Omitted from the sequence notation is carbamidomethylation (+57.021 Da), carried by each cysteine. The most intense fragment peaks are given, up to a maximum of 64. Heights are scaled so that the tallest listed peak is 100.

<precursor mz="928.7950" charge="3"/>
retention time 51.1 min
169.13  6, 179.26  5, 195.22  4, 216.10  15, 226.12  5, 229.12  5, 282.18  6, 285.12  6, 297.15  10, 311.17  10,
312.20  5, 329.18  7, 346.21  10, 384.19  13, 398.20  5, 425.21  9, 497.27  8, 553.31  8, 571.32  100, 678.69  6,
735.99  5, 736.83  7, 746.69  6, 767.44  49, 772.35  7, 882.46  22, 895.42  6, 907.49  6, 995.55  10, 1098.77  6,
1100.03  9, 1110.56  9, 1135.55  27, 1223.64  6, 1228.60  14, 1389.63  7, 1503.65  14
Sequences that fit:
#1 ISQSVAEEEMERTALDIDPVPGAAQK (confidence 0.90)
Formula: C117H194N32O44S; Intensity explained: 78%; Backbone bonds with an ion: 10 of 25; Species: Mycolicibacterium smegmatis; Measured neutral mass: 2783.363 Da
Ion assignments: [(216.10, "int(SQ)"), (226.12, "int(PGA)"), (229.12, "int(LD)"), (297.15, "int(PGAA)"), (311.17, "b(3)-H2O+"), (329.18, "b(3)+"), (346.21, "y(3)+"), (398.20, "b(4)-H2O+"), (425.21, "int(PGAAQ)"), (497.27, "b(5)-H2O+"), (571.32, "y(6)+"), (736.83, "b(13)-H2O++"), (767.44, "y(8)+"), (772.35, "b(14)-H2O++"), (882.46, "y(9)+"), (895.42, "b(16)++"), (995.55, "y(10)+"), (1100.03, "y(20)++"), (1110.56, "y(11)+"), (1135.55, "y(21)++"), (1228.60, "y(23)++"), (1389.63, "b(12)+")]

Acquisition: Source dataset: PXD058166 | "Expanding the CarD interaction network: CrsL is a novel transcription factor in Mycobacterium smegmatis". Source species: Mycolicibacterium smegmatis. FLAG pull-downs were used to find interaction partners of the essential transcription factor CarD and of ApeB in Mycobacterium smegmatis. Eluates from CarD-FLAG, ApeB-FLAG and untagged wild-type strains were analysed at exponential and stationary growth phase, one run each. Recorded for this sample: material: cells; genotype: wild type (untagged); time: stationary phase (24 h); medium: Middlebrook 7H9 with 0.2% glycerol and 0.05% Tween 80; extract: anti-FLAG immunoprecipitation eluate. enzyme=trypsin. Recorded with HCD fragmentation (instrument: Orbitrap Fusion Lumos).